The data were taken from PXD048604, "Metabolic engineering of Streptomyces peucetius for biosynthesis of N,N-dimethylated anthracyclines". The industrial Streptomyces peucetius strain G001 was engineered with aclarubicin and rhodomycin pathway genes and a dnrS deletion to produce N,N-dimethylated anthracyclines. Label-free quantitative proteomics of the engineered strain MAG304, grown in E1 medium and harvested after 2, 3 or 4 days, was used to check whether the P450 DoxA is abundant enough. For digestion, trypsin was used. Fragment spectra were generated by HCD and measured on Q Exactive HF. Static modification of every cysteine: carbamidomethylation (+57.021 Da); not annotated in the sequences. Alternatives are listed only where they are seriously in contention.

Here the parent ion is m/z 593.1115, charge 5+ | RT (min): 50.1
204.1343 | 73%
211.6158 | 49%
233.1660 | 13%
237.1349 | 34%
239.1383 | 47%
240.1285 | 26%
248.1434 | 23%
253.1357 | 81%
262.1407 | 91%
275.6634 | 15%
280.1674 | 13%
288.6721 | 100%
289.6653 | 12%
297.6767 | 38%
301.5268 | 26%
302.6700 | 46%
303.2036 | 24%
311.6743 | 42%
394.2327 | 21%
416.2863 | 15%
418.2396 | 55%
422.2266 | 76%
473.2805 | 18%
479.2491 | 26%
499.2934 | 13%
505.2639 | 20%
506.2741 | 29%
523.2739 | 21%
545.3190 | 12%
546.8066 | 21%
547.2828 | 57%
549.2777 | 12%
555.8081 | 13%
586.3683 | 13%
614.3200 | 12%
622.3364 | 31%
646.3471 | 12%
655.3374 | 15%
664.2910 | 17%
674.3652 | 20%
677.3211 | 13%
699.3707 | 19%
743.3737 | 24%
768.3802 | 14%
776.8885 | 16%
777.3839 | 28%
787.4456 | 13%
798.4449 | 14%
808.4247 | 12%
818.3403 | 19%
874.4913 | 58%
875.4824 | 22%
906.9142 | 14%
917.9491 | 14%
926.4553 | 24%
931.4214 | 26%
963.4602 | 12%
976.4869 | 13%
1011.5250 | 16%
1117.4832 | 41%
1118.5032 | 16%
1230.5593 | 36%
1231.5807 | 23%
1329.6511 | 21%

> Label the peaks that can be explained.
204.1343 y2; 303.2036 y3; 416.2863 y4; 545.3190 y5; 674.3652 y6; 787.4456 y7; 394.2327 y7++; 874.4913 y8; 506.2741 y9++; 555.8081 y10++; 422.2266 b4; 211.6158 b4++; 523.2739 b5; 262.1407 b5++; 622.3364 b6; 311.6743 b6++; 776.8885 b14++; 926.4553 b17++; 546.8066 y10-H2O++; 505.2639 b5-H2O; 253.1357 b5-H2O++; 302.6700 b6-H2O++; 768.3802 b14-NH3++; 917.9491 b17-NH3++; 237.1349 internal VH; 777.3839 b14++ iso1

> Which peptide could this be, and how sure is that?
RAGHTVIGYDRNPDLADVHSLEELVGK, secure, 99%

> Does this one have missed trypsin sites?
2; cleavage was missed after R1 and R11.

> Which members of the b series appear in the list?
b4, b5, b6, b14 and b17.

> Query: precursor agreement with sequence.
Referenced to the computed m/z of 593.1094, the error is +3.6 ppm.

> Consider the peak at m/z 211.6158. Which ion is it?
The annotation at m/z 211.6158 is b4++, which stands for the first 4 residues (RAGH), charge 2+.